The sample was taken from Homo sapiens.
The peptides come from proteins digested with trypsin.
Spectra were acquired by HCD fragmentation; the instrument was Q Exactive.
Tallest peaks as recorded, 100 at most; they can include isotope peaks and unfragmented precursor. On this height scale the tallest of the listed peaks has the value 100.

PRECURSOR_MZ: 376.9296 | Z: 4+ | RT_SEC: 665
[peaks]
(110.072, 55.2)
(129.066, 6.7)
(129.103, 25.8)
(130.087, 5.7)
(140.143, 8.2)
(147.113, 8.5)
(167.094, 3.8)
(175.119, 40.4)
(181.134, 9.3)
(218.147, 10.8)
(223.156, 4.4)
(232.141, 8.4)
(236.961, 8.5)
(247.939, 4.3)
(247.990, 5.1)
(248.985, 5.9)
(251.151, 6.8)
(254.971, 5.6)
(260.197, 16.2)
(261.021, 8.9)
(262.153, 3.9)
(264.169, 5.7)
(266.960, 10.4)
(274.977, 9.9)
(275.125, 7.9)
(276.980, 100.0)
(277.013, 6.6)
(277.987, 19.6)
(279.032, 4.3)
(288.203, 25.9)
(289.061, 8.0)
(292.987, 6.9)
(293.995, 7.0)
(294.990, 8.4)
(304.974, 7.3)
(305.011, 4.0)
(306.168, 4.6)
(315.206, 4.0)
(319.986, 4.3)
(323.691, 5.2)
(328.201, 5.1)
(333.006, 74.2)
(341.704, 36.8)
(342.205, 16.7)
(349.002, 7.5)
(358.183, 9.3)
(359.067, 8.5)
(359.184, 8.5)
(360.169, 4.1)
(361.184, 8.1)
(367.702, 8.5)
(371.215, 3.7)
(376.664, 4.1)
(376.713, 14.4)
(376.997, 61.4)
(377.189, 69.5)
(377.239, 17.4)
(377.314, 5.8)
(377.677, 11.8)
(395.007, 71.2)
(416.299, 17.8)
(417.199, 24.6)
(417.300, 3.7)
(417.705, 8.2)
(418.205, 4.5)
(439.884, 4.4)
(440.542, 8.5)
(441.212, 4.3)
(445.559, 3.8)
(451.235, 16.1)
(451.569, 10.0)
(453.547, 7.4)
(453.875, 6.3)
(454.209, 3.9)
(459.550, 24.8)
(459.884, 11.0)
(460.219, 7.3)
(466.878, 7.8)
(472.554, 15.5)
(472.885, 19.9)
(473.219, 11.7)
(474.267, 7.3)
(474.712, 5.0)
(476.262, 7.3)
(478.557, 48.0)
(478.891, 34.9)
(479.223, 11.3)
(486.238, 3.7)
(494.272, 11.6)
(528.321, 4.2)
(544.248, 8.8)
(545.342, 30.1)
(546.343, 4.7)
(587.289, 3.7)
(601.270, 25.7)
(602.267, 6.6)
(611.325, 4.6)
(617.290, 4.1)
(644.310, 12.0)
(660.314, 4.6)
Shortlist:
1) AGGSRQDC(+47.98)HEKIR, fairly high, 90%
PTMs: trioxidation on C8; Chemical formula: C57H97N23O23S; Calculated mass: 1503.6848 Da; Precursor mass error: +3.0 ppm; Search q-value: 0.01; Residues the ladder does not order: S4-Q6
Fragment annotation: 110.072 -> immonium H; 129.066 -> b2; 175.119 -> y1; 264.169 -> y4-18(2+); 288.203 -> y2; 341.704 -> y5(2+); 342.205 -> y5(2+) iso1; 358.183 -> int. GGSR; 416.299 -> y3; 417.199 -> y6(2+); 417.300 -> y3 iso1; 417.705 -> y6(2+) iso1; 418.205 -> y6(2+) iso2; 440.542 -> y10(3+); 459.550 -> y11(3+); 459.884 -> y11(3+) iso1; 460.219 -> y11(3+) iso2; 474.712 -> y7(2+); 478.557 -> y12(3+); 478.891 -> y12(3+) iso1; 479.223 -> y12(3+) iso2; 528.321 -> y4-17; 545.342 -> y4; 546.343 -> y4 iso1; 660.314 -> y10(2+)